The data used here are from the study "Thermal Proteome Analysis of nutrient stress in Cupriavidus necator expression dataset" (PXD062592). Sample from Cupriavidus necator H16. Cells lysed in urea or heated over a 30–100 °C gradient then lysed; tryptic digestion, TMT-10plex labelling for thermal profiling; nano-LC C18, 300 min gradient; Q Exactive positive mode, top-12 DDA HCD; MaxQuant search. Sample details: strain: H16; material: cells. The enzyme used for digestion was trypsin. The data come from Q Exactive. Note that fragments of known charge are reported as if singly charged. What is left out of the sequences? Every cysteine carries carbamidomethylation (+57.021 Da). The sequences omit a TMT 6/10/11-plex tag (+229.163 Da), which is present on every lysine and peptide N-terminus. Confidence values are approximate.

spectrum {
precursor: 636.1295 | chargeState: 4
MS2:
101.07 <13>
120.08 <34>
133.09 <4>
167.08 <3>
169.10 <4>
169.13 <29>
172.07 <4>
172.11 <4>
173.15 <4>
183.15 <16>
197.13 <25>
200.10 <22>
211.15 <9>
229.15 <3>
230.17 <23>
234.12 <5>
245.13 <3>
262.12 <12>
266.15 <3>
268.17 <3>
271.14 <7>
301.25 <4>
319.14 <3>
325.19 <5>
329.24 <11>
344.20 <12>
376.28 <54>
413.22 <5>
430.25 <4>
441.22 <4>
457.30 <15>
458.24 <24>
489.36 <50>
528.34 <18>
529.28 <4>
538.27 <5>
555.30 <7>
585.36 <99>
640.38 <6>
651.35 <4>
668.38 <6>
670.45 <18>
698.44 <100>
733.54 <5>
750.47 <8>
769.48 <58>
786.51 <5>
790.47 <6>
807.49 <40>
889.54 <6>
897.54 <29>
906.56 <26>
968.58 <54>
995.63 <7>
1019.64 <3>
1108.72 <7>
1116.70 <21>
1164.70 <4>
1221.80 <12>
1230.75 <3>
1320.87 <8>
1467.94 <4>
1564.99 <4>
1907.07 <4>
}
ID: VQAGLAQAPVFNPIVGNFLK, probability 0.99
Modified residues: only the fixed ones | Calculated monoisotopic mass: 2540.4885 Da | Intensity explained: 89% | Backbone bonds with an ion: 17 of 19 | Taxon: Cupriavidus necator | Stretches of unproven order: P9-V10, N17-F18
Annotated peaks: {"y1": 376.28, "y2": 489.36, "y4": 750.47, "y5": 807.49, "y6": 906.56, "y7": 1019.64, "y8": 1116.70, "y9": 1230.75, "b1": 329.24, "b2": 457.30, "b3": 528.34, "b4": 585.36, "b5": 698.44, "b6": 769.48, "b7": 897.54, "b8": 968.58, "b10": 1164.70, "y5-NH3": 790.47, "y6-NH3": 889.54, "a1": 301.25, "a5": 670.45, "internal-AP": 169.10, "internal-PV-CO": 169.13, "internal-GN": 172.07, "internal-QA-CO": 172.11, "internal-PI-CO": 183.15, "internal-PV": 197.13, "internal-QA": 200.10, "internal-PI": 211.15, "internal-FN-CO": 234.12, "internal-FN": 262.12, "internal-APV": 268.17, "internal-AQA": 271.14, "internal-GNF": 319.14, "internal-NPI": 325.19, "internal-PVF": 344.20, "internal-PVFN": 458.24, "internal-PVFNP": 555.30, "internal-PVFNPI": 668.38, "imm. Q": 101.07, "imm. F": 120.08, "tag ion": 230.17}